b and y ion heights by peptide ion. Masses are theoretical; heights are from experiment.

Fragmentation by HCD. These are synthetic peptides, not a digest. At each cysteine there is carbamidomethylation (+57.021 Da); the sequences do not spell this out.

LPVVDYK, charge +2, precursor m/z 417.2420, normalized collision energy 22
147.113, 2 (y1)
211.144, 8 (b2)
310.176, 38 (y2)
310.213, 3 (b3)
312.174, 1 (y5++)
360.700, 100 (y6++)
409.281, 1 (b4)
425.203, 2 (y3)
524.308, 15 (b5)
623.340, 16 (y5)
687.371, 1 (b6)
720.393, 21 (y6)

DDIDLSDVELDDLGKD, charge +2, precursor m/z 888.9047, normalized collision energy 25
134.045, 11 (y1)
231.061, 18 (b2)
262.140, 16 (y2)
319.161, 36 (y3)
344.145, 39 (b3)
459.172, 86 (b4)
572.256, 28 (b5)
662.299, 20 (y6)
775.383, 50 (y7)
904.426, 36 (y8)
1003.494, 37 (y9)
1118.521, 48 (y10)
1205.553, 100 (y11)
1318.637, 28 (y12)
1433.664, 34 (y13)

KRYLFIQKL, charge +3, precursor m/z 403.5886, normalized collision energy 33
132.102, 38 (y1)
224.637, 7 (b3++)
260.197, 100 (y2)
281.179, 9 (b4++)
285.203, 16 (b2)
354.713, 12 (b5++)
388.255, 32 (y3)
411.255, 7 (b6++)
448.267, 12 (b3)
501.340, 23 (y4)
561.351, 29 (b4)
648.408, 11 (y5)
708.419, 83 (b5)
821.503, 28 (b6)
949.562, 15 (b7)

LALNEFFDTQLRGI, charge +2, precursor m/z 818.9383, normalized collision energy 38
132.102, 1 (y1)
185.128, 94 (b2)
189.123, 2 (y2)
298.213, 11 (b3)
345.224, 26 (y3)
412.255, 5 (b4)
458.309, 20 (y4)
541.298, 7 (b5)
586.367, 17 (y5)
687.415, 100 (y6)
762.396, 1 (y13++)
802.442, 52 (y7)
949.510, 79 (y8)
1096.579, 70 (y9)
1225.621, 29 (y10)
1339.664, 37 (y11)
1452.748, 9 (y12)
1523.785, 3 (y13)

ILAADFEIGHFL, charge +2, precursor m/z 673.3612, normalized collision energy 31
132.102, 4 (y1)
227.175, 94 (b2)
279.170, 5 (y2)
298.213, 32 (b3)
369.250, 3 (b4)
416.229, 29 (y3)
473.251, 34 (y4)
484.277, 3 (b5)
586.335, 29 (y5)
715.377, 14 (y6)
862.446, 25 (y7)
977.473, 34 (y8)
1048.510, 42 (y9)
1119.547, 100 (y10)
1232.631, 16 (y11)

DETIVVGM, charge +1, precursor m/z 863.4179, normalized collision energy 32
150.058, 3 (y1)
207.080, 7 (y2)
245.077, 33 (b2)
306.148, 4 (y3)
346.124, 100 (b3)
405.217, 2 (y4)
459.209, 48 (b4)
558.277, 19 (b5)
714.367, 2 (b7)

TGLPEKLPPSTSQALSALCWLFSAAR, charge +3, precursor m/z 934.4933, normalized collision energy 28
159.076, 11 (b2)
175.119, 28 (y1)
246.156, 25 (y2)
272.160, 37 (b3)
317.193, 37 (y3)
404.225, 66 (y4)
498.256, 7 (b5)
551.294, 100 (y5)
626.351, 16 (b6)
664.378, 48 (y6)
668.859, 34 (b13++)
704.378, 96 (b14++)
739.435, 75 (b7)
760.920, 28 (b15++)
804.436, 16 (b16++)
836.488, 11 (b8)
839.954, 11 (b17++)
850.457, 75 (y7)
891.454, 12 (y16++)
896.496, 11 (b18++)
976.512, 11 (b19++)
1010.488, 99 (y8)
1121.620, 13 (b11)
1123.572, 82 (y9)
1194.609, 58 (y10)
1281.641, 88 (y11)
1394.725, 25 (y12)
1407.748, 18 (b14)
1465.762, 12 (y13)

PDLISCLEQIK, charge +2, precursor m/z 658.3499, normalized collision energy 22
147.113, 37 (y1)
213.087, 45 (b2)
260.197, 23 (y2)
326.171, 68 (b3)
388.255, 12 (y3)
439.255, 45 (b4)
517.298, 13 (y4)
526.287, 9 (b5)
552.310, 12 (y9++)
686.318, 53 (b6)
790.413, 36 (y6)
799.402, 52 (b7)
877.445, 100 (y7)
990.529, 37 (y8)
1103.613, 16 (y9)
1169.587, 12 (b10)

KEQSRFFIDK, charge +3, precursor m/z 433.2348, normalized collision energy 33
147.113, 97 (y1)
258.145, 7 (b2)
262.140, 92 (y2)
315.172, 4 (b5++)
375.224, 16 (y3)
386.203, 2 (b3)
388.706, 5 (b6++)
456.751, 9 (y7++)
462.240, 25 (b7++)
518.782, 8 (b8++)
520.780, 37 (y8++)
522.292, 10 (y4)
576.296, 52 (b9++)
585.301, 100 (y9++)
629.337, 4 (b5)
669.361, 5 (y5)
776.405, 4 (b6)
825.462, 2 (y6)
912.494, 14 (y7)
923.473, 11 (b7)

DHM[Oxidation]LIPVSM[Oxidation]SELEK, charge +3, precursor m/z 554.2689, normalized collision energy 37
147.113, 10 (y1)
200.568, 2 (b3++)
253.093, 31 (b2)
276.155, 9 (y2)
313.652, 3 (b5++)
362.178, 5 (b6++)
389.239, 13 (y3)
400.129, 76 (b3)
513.213, 100 (b4)
518.282, 7 (y4)
605.314, 21 (y5)
626.297, 58 (b5)
723.349, 2 (b6)
752.349, 7 (y6)
839.382, 34 (y7)
938.450, 6 (y8)
1035.503, 9 (y9)

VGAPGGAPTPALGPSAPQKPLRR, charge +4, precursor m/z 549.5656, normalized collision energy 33
157.097, 15 (b2)
175.119, 8 (y1)
228.134, 7 (b3)
271.182, 1 (y4++)
298.859, 1 (y7+++)
382.208, 3 (b5)
383.900, 19 (y10+++)
402.907, 6 (y11+++)
439.230, 3 (b6)
440.602, 2 (y12+++)
447.785, 10 (y7++)
483.304, 5 (y8++)
496.632, 22 (y14+++)
510.267, 16 (b7)
526.820, 13 (y9++)
530.314, 1 (y15+++)
541.357, 2 (y4)
562.665, 1 (y16+++)
575.346, 73 (y10++)
603.857, 100 (y11++)
607.320, 1 (b8)
656.709, 5 (y20+++)
660.399, 44 (y12++)
669.452, 1 (y5)
680.388, 1 (y21+++)
695.917, 17 (y13++)
708.367, 13 (b9)
744.444, 33 (y14++)
794.968, 2 (y15++)
843.494, 10 (y16++)
876.457, 12 (b11)
894.563, 1 (y7)
907.523, 1 (y18++)
936.034, 2 (y19++)
989.541, 1 (b12)
1046.563, 1 (b13)